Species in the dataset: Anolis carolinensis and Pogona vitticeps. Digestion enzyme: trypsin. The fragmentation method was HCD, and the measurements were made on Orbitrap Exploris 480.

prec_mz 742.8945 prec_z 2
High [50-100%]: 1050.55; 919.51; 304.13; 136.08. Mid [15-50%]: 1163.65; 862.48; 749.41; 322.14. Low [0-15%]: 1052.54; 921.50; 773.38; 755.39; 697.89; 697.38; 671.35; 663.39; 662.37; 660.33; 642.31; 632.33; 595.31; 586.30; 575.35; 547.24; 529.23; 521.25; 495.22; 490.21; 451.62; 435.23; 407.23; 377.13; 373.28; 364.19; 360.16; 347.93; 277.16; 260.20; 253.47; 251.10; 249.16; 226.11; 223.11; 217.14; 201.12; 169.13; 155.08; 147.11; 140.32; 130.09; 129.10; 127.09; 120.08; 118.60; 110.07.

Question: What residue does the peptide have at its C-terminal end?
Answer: It is lysine (K).

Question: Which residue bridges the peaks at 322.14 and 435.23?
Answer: The separation is 113.09, consistent with leucine or isoleucine (L/I) at residue mass 113.08.

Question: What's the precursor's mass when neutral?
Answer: Computed: 1483.774 Da. Method: (m/z − 1.00728) × 2.

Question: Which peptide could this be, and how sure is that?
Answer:
#1 ASYLMGISSSDLIK [very high, 99%]

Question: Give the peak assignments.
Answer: y1-18 at 129.10; y1-17 at 130.09; imm. Y at 136.08; y1 at 147.11; int. IS at 201.12; int. SY-28 at 223.11; int. YL-28 at 249.16; int. SY at 251.10; y2 at 260.20; int. YL at 277.16; b3-18 at 304.13; b3 at 322.14; int. SYL at 364.19; y3 at 373.28; int. SSSD at 377.13; a4 at 407.23; b4 at 435.23; y5 at 575.35; y6 at 662.37; y7 at 749.41; y8 at 862.48; y9 at 919.51; y10 at 1050.55; y11 at 1163.65

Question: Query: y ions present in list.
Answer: y1, y2, y3, y5, y6, y7, y8, y9, y10 and y11.

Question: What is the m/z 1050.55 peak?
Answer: At m/z 1050.55 the ion is y10, which denotes the last 10 residues (MGISSSDLIK), charge 1+.

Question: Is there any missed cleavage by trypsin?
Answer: No missed sites.